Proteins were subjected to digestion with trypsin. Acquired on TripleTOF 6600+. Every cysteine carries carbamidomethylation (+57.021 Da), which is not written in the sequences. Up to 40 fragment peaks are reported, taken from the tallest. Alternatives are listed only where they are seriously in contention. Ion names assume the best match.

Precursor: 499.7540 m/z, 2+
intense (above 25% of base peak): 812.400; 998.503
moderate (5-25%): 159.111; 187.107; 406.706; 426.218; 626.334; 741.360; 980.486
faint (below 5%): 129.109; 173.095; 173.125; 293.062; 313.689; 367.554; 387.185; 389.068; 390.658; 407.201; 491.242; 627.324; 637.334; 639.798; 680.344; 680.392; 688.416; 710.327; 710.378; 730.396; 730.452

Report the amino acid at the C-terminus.
Arginine (R).

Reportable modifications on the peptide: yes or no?
No reportable modification.

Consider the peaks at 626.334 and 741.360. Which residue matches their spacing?
The two peaks differ by 115.026; this matches aspartate (D), residue mass 115.027.

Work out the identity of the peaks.
a2 = 159.111; b2 = 187.107; internal ADSL = 387.185; y7 2+ = 406.706; y3 = 426.218; prec-NH3 2+ = 491.242; y5 = 626.334; y6 = 741.360; y7 = 812.400; prec = 998.503

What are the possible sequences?
  SVADSLHNR: 99%

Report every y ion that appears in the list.
y3, y5, y6 and y7.

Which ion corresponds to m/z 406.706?
For m/z 406.706, the assignment is y7 2+: the last 7 residues (ADSLHNR), charge 2+.